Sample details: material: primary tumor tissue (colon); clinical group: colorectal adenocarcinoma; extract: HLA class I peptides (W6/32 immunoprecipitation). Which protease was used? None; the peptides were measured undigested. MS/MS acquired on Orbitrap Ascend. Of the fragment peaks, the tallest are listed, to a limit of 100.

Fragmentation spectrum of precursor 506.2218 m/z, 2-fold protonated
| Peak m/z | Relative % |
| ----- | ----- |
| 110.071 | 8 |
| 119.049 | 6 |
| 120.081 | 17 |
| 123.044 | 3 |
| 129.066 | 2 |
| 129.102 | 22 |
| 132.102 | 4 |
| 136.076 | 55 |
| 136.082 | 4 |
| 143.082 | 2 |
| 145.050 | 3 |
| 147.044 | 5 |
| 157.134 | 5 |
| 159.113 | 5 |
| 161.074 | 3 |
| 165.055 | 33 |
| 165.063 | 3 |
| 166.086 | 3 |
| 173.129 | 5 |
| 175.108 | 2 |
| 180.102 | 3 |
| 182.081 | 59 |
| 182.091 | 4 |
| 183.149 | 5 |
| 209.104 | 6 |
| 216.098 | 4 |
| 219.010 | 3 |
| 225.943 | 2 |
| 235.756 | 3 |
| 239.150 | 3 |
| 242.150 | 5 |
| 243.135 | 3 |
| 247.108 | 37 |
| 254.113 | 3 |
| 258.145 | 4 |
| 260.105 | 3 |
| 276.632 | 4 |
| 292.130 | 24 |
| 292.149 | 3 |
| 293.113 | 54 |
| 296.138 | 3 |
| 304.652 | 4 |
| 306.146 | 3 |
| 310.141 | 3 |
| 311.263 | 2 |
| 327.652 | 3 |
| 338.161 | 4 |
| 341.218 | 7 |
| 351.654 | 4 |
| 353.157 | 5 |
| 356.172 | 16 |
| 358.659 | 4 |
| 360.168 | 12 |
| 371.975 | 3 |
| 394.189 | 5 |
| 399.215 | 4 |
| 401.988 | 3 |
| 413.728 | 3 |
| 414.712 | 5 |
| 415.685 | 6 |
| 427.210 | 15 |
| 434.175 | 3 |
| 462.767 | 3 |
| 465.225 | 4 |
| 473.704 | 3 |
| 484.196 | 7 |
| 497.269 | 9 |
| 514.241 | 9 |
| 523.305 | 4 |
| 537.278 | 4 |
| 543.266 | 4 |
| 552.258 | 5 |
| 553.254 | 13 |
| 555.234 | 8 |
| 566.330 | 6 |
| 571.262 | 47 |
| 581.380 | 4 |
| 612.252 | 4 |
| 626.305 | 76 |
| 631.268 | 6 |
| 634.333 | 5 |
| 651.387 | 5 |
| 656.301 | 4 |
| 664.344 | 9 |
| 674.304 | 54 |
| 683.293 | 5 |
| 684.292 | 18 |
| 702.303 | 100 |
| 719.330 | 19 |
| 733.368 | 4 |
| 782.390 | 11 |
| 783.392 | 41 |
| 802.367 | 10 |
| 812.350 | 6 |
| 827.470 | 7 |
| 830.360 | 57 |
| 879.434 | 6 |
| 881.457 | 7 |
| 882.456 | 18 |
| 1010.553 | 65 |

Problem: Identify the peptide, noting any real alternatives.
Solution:
* FAHASGMQY: very high

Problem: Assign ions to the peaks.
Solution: 702.303 -> b(7)+; 182.081 -> y(1)+; 830.360 -> b(8)+; 136.076 -> immonium Y; 674.304 -> a(7)+; 293.113 -> y(2)-NH3+; 571.262 -> b(6)+; 292.130 -> y(2)-H2O+; 684.292 -> b(7)-H2O+; 120.081 -> immonium F; 356.172 -> b(3)+; 427.210 -> b(4)+; 553.254 -> b(6)-H2O+; 802.367 -> a(8)+; 514.241 -> b(5)+; 110.071 -> immonium H; 209.104 -> internal AH; 415.685 -> b(8)++; 812.350 -> b(8)-H2O+; 353.157 -> internal HASG; 338.161 -> b(3)-H2O+; 543.266 -> a(6)+; 351.654 -> b(7)++; 399.215 -> a(4)+; 216.098 -> internal ASG; 310.141 -> y(2)+; 260.105 -> internal MQ

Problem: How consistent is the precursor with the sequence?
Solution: The error is +1.0 ppm relative to the theoretical m/z of 506.2213.

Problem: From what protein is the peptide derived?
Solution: Zinc finger and BTB domain-containing protein 40 (ZBTB40, Q9NUA8), residues 816 to 824.